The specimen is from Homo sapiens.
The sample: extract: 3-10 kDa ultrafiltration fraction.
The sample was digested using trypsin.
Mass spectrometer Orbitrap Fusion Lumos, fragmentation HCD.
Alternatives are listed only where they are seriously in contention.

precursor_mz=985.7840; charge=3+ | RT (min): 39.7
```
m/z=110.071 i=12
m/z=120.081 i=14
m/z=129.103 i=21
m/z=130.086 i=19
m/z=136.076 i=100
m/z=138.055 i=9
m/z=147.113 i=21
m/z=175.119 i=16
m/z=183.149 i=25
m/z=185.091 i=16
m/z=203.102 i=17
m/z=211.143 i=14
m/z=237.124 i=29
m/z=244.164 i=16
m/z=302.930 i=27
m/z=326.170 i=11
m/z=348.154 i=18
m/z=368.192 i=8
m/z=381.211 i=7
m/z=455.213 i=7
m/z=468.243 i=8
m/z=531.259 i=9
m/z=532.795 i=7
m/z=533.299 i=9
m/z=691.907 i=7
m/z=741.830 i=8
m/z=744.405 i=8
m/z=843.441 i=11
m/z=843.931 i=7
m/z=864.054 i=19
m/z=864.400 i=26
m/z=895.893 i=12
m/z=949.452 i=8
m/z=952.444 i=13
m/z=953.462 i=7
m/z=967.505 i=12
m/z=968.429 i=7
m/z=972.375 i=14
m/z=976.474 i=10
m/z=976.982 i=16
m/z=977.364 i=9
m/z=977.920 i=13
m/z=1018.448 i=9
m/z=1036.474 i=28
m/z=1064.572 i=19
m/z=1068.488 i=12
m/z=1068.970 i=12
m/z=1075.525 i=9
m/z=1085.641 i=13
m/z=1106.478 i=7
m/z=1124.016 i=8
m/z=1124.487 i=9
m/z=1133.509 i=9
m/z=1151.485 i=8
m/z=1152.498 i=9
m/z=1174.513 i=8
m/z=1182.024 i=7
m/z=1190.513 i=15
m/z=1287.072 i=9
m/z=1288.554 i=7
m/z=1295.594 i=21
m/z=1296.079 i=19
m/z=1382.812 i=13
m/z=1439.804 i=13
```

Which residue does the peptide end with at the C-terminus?
Residue: lysine (K).

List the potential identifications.
1. TTYPIDETMIHNGPPHN(deam)SNFGYSYAK	95%

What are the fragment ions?
Imm-H 110.07 | Imm-F 120.08 | y1-H2O 129.10 | y1-NH3 130.09 | Imm-Y 136.08 | y1 147.11 | int PI-CO 183.15 | b2-H2O 185.09 | b2 203.10 | int PI 211.14 | int PID 326.17 | b3-H2O 348.15 | y3 381.21 | int PIDE 455.21 | y4 468.24 | y13^2 741.83 | y23^3 864.05 | y16^2 895.89 | y8 949.45 | y17^2 952.44 | y9-H2O 1018.45 | y9 1036.47 | y19^2 1068.49 | y20-H2O^2 1124.02 | y20-NH3^2 1124.49 | y10-H2O 1133.51 | y10 1151.49 | y10 iso1 1152.50 | y21-NH3^2 1182.02 | y21^2 1190.51 | y23-NH3^2 1287.07 | y11 1288.55 | y23^2 1295.59